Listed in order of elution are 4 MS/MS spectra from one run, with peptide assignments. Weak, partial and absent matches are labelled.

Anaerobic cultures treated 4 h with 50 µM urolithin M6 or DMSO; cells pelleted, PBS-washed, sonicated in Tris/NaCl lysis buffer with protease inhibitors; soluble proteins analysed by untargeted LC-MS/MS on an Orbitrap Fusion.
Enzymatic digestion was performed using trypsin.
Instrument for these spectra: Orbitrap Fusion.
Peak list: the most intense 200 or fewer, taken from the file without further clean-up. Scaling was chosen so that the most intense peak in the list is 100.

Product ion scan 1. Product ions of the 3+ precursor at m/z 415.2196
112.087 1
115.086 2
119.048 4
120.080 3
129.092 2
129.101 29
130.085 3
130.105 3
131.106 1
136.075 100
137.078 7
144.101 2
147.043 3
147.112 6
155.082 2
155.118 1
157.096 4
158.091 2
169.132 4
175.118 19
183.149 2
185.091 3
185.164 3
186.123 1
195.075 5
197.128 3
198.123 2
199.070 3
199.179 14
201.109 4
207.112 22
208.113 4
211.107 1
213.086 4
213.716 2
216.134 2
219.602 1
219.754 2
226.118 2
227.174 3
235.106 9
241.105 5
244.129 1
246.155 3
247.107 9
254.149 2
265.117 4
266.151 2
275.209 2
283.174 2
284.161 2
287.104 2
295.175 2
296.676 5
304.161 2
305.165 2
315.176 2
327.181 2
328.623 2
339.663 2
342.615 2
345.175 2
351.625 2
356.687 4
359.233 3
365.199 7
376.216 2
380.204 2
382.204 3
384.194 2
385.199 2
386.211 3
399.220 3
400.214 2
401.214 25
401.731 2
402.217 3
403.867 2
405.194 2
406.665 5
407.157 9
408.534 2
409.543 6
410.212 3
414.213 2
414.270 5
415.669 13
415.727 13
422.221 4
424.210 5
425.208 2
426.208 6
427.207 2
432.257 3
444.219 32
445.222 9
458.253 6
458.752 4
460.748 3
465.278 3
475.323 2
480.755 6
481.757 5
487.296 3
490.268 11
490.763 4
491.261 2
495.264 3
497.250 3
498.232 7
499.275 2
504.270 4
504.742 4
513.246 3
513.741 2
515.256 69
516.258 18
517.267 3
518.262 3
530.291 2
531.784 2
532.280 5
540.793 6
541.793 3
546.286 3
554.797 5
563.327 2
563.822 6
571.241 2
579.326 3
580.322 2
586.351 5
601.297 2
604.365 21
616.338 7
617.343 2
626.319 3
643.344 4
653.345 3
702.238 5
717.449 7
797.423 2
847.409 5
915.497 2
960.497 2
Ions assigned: none made
Proposed peptide: not identified
Neutral mass: 1242.637 Da

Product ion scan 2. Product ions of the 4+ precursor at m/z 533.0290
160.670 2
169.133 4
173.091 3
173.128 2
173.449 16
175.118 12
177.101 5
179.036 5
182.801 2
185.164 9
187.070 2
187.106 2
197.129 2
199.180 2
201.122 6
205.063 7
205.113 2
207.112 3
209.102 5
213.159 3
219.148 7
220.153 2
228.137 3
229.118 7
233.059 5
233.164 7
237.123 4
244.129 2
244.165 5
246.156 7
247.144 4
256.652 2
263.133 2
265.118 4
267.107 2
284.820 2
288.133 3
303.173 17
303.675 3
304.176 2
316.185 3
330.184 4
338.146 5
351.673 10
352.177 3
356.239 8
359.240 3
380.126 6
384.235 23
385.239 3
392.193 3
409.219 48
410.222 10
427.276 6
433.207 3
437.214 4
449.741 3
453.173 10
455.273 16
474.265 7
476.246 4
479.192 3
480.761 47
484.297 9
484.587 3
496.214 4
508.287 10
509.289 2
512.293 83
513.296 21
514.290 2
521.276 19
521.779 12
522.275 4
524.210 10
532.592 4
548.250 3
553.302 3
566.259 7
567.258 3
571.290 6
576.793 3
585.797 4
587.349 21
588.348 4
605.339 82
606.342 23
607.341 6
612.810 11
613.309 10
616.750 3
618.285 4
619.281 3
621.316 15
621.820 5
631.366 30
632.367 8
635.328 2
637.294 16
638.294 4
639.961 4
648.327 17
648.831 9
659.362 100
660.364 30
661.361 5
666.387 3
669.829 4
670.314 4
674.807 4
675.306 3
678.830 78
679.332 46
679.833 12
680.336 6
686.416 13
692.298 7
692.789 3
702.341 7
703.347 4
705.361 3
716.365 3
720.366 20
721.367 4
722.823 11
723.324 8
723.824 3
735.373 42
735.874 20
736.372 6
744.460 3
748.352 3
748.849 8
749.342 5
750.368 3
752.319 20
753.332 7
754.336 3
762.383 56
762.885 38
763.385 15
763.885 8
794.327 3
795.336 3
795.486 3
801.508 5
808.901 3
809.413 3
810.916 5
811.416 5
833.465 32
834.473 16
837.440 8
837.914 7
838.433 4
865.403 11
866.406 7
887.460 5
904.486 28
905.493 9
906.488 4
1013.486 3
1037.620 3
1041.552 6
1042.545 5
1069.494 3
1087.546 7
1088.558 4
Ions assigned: y1 +R = 175.118, y2 +A = 246.156, y3 +Y = 409.219, y3++ = 205.113, y4 +V = 508.287, y5 +P = 605.339, y5++ = 303.173, y6 +D = 720.366, y8 +AL = 904.486, y9 +H = 1041.552, y9++ = 521.276, y10++ +E = 585.797, y11++ +A = 621.316, y12++ +D = 678.830, y13++ +I = 735.373, y14++ +F = 808.901, b4 = 384.235, b5 +A = 455.273, b5++ = 228.137, b6 +G = 512.293, b6++ = 256.652, b7 +F = 659.362, b7++ = 330.184, b11 = 1087.546, b12++ +H = 612.810, b13++ +A = 648.327, b15++ +LD = 762.383, b16++ +P = 810.916, y3-NH3 = 392.193, y10-H2O++ = 576.793, y12-H2O++ = 669.829, y12-NH3++ = 670.314, a4 = 356.239, a5 = 427.276, a6 = 484.297, a7 = 631.366, internal PV-CO = 169.133, internal DA = 187.070, internal PV = 197.129, internal ID-CO = 201.122, internal HA = 209.102, internal ID = 229.118, internal EH = 267.107, internal AEH = 338.146, internal GFID = 433.207, internal HALD = 437.214, internal DAEH = 453.173, y5++ isotope = 303.675, y5++ 2nd isotope = 304.176, b4 isotope = 385.239, y3 isotope = 410.222, y4 isotope = 509.289, b6 isotope = 513.296, y9++ isotope = 521.779, y5 isotope = 606.342, y5 2nd isotope = 607.341, b12++ isotope = 613.309, y11++ isotope = 621.820, a7 isotope = 632.367, b13++ isotope = 648.831, b7 isotope = 660.364, y12++ isotope = 679.332, y12++ 2nd isotope = 679.833, y12++ 3rd isotope = 680.336, y6 isotope = 721.367, y13++ isotope = 735.874, y13++ 2nd isotope = 736.372, b15++ isotope = 762.885, b15++ 2nd isotope = 763.385, b15++ 3rd isotope = 763.885, b16++ isotope = 811.416, y8 isotope = 905.493, b11 isotope = 1088.558
Proposed peptide: RGGIAGFIDAEHALDPVYAR as its M+1 isotope [99%]
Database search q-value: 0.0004
Source protein: Protein RecA (recA, A0AA41K6B1)
Protein positions: 100-119
Taxon: Enterocloster citroniae
Neutral mass: 2128.087 Da (M+1 peak)

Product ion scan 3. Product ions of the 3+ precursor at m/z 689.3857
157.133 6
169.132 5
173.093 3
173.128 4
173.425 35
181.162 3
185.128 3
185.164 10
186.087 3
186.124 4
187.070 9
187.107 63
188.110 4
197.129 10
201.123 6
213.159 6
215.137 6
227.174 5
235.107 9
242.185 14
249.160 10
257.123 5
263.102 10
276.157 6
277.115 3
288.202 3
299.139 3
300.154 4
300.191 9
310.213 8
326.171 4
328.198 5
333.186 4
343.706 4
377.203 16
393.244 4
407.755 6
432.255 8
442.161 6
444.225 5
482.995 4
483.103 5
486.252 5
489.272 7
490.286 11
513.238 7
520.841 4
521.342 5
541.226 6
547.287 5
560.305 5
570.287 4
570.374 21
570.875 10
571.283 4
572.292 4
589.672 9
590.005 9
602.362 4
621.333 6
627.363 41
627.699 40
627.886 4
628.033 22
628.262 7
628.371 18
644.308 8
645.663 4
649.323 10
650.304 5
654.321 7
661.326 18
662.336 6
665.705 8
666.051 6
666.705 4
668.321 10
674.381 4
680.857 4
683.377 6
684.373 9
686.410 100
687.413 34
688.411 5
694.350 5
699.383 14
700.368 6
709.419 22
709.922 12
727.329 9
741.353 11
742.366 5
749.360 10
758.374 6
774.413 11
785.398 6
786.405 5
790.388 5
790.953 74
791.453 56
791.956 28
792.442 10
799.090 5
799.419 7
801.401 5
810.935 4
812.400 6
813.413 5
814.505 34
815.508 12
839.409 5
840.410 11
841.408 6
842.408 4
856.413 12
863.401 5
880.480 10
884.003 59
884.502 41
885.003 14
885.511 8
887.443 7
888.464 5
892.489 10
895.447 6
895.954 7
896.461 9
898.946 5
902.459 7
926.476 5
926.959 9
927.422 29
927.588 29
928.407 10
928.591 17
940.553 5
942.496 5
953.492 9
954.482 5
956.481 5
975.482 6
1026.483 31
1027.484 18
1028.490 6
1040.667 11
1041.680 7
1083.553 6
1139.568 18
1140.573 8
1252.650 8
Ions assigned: y2 +EK = 276.157, y3 +T = 377.203, y4 +I = 490.286, y6 +PV = 686.410, y6++ = 343.706, y7 +K = 814.505, y7++ = 407.755, y8 +L = 927.588, y9 +I = 1040.667, y9++ = 520.841, y10++ +V = 570.374, y11++ +D = 627.886, y12++ +Y = 709.419, y13++ +Y = 790.953, y14++ +K[Carboxymethyl] = 884.003, y14+++ = 589.672, y15++ +I = 940.553, y15+++ = 627.363, y16+++ +D = 665.705, b2 +AD = 187.070, b3 +I = 300.154, b4 +K[Carboxymethyl] = 486.252, b5 +Y = 649.323, b7 +YD = 927.422, b8 +V = 1026.483, b9 +I = 1139.568, b9++ = 570.287, b10 +L = 1252.650, p-H2O+++ = 683.377, internal PV-CO = 169.132, internal VI-CO = 185.164, internal PV = 197.129, internal VI = 213.159, internal IL = 227.174, internal LK = 242.185, internal IK[Carboxymethyl] = 300.191, internal PVI = 310.213, internal YYD = 442.161, internal K[Carboxymethyl]YY = 513.238, internal K[Carboxymethyl]YYD = 628.262, y9++ isotope = 521.342, y10++ isotope = 570.875, y14+++ isotope = 590.005, y15+++ isotope = 627.699, y15+++ 2nd isotope = 628.033, y15+++ 3rd isotope = 628.371, y6 isotope = 687.413, y6 2nd isotope = 688.411, y12++ isotope = 709.922, y13++ isotope = 791.453, y13++ 2nd isotope = 791.956, y7 isotope = 815.508, y14++ isotope = 884.502, y14++ 2nd isotope = 885.003, y14++ 3rd isotope = 885.511, y8 isotope = 928.591, b8 isotope = 1027.484, b8 2nd isotope = 1028.490, b9 isotope = 1140.573
Proposed peptide: ADIK[Carboxymethyl]YYDVILKPVITEK [75%]
Neutral mass: 2065.135 Da

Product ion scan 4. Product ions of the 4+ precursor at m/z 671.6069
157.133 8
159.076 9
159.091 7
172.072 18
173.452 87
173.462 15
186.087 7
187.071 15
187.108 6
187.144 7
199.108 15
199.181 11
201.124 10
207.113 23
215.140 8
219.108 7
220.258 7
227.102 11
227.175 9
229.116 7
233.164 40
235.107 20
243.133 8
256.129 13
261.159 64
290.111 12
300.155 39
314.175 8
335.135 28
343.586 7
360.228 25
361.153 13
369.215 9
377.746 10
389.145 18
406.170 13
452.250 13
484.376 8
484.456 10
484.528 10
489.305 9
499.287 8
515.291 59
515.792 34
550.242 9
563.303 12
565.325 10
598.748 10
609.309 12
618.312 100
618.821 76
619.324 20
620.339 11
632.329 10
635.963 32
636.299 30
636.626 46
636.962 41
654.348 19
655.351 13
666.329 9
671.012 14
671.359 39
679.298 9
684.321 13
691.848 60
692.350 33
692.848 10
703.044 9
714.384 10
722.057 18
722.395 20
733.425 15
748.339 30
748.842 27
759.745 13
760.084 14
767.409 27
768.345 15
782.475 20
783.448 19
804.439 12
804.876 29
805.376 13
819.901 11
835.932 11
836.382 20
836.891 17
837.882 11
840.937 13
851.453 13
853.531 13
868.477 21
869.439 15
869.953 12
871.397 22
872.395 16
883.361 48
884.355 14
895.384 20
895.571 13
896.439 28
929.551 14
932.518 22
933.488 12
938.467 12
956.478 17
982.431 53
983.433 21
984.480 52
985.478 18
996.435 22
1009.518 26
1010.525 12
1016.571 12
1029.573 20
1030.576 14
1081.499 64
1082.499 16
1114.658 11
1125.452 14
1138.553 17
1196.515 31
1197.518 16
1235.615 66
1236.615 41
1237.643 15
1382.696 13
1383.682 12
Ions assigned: y4 = 489.305, y6 +YD = 767.409, y7 +E = 896.439, y8 +I = 1009.518, y9 +E = 1138.553, y10 +P = 1235.615, y10++ = 618.312, y11 +F = 1382.696, y11++ = 691.848, y15++ = 933.488, y17+++ +IK = 703.044, y18+++ +G = 722.057, y19+++ +L = 759.745, b2 +GN = 172.072, b3 +Y = 335.135, b4 +A = 406.170, y10-H2O++ = 609.309, b4-NH3 = 389.145, p++++ = 671.359, internal IKEQ = 499.287, y11++ isotope = 692.350, y11++ 2nd isotope = 692.848, y18+++ isotope = 722.395, y19+++ isotope = 760.084, y8 isotope = 1010.525, y10 isotope = 1236.615
Proposed peptide: GNYALGIKEQLIFPEIEYDKVDK as its M+1 isotope [99%]
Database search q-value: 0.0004
Neutral mass: 2682.398 Da (M+1 peak)